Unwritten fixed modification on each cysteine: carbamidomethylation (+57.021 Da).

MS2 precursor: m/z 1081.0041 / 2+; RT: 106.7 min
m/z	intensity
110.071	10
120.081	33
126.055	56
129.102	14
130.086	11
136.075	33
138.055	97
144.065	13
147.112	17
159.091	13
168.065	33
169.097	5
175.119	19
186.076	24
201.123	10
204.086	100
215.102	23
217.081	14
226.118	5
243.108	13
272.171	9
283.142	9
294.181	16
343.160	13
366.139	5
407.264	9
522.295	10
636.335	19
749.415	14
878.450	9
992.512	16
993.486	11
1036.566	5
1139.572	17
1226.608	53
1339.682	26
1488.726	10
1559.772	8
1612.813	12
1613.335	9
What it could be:
* VDTDGNGYISFNELNDLFK, probability 0.99
Error: -3.5 ppm
Matched intensity: 41%
Cleavages seen: 13 of 18
Organism: Homo sapiens
Precursor neutral mass: 2159.994 Da
Order taken from the database: V1-D2, T3-N6, G7-Y8
Fragment assignments:
110.071	10	n/a
120.081	33	F immonium
126.055	56	n/a
129.102	14	y1-H2O
130.086	11	y1-NH3
136.075	33	Y immonium
138.055	97	n/a
144.065	13	n/a
147.112	17	y1
159.091	13	n/a
168.065	33	n/a
169.097	5	n/a
175.119	19	n/a
186.076	24	n/a
201.123	10	n/a
204.086	100	n/a
215.102	23	b2
217.081	14	n/a
226.118	5	n/a
243.108	13	n/a
272.171	9	n/a
283.142	9	n/a
294.181	16	y2
343.160	13	LND internal
366.139	5	n/a
407.264	9	y3
522.295	10	y4
636.335	19	y5
749.415	14	y6
878.450	9	y7
992.512	16	y8
993.486	11	n/a
1036.566	5	n/a
1139.572	17	y9
1226.608	53	y10
1339.682	26	y11
1488.726	10	n/a
1559.772	8	y13
1612.813	12	n/a
1613.335	9	n/a

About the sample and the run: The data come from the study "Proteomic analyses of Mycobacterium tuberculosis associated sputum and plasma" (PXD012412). Organisms in this study: Mycobacterium tuberculosis and Homo sapiens. Sample conditions: extract: FASP tryptic digest. Digested with trypsin. Acquisition: HCD on Q Exactive.